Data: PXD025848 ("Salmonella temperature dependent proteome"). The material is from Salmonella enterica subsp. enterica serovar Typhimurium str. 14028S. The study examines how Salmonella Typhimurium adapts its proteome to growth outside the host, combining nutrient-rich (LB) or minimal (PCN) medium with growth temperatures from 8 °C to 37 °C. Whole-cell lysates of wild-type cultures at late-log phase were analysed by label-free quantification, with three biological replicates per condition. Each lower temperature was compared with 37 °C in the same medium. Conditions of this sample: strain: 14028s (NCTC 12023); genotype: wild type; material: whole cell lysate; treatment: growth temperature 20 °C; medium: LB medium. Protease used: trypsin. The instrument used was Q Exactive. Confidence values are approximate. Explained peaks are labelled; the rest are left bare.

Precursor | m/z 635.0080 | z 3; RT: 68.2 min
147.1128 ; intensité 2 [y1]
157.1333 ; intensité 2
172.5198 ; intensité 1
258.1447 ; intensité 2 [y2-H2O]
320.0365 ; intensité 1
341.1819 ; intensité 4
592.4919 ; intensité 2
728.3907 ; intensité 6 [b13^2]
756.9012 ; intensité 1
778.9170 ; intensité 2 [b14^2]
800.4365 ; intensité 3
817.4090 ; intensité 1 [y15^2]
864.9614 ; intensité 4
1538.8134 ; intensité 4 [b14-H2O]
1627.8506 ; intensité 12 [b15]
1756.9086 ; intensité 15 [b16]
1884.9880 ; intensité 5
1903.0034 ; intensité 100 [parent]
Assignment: LRITEAVC[Carbamidomethyl]RGAVETAEK
Probability correct: 90%
Mods: carbamidomethylation on C8 | Molecular formula: C79H139N25O27S | Theoretical neutral mass: 1901.9993 Da | Error: +1.5 ppm | Explained intensity: 86% | Backbone bonds with an ion: 5 of 16 | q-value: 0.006 | Neutral mass: 1902.002 Da